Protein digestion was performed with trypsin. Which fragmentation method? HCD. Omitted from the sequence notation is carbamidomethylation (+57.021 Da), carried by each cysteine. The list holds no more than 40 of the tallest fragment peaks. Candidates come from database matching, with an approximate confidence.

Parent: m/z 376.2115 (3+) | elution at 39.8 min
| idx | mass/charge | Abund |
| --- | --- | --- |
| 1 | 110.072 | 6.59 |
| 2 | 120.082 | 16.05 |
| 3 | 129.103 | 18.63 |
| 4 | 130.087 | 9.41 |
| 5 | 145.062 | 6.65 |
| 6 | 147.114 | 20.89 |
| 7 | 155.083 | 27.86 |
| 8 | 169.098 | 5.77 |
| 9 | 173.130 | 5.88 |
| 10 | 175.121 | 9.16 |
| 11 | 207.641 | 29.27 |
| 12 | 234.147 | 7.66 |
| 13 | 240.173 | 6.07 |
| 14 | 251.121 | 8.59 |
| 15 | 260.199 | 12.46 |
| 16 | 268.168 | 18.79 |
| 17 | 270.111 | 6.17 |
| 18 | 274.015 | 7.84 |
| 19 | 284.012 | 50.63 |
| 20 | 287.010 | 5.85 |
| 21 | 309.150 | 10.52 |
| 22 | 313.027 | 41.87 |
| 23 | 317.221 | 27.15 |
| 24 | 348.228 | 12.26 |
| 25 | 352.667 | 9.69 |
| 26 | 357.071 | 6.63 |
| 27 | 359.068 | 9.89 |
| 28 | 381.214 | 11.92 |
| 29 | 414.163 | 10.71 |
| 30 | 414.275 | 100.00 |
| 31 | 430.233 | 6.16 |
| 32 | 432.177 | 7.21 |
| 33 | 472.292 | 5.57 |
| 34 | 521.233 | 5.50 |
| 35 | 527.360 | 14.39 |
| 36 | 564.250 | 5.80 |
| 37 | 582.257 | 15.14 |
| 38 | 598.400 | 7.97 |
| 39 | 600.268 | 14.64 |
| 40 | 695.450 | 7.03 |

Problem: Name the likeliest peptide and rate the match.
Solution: GSEASPALPGLK
Confidence in the match: 99%
Close rivals: n/a

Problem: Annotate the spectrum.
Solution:
129.103: y1-H2O
130.087: y1-NH3
145.062: b2
147.114: y1
155.083: PG internal
169.098: PA internal
207.641: y4++
260.199: y2
268.168: LPG internal
317.221: y3
348.228: y7++
414.163: b5-H2O
414.275: y4
432.177: b5
527.360: y5
582.257: b7-H2O
598.400: y6
600.268: b7
695.450: y7

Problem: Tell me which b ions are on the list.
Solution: b2, b5 and b7.

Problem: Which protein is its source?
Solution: Tumor necrosis factor receptor superfamily member 13B (TNFRSF13B, O14836), residues 143 to 154.

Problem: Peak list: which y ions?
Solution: y1, y2, y3, y4, y5, y6 and y7.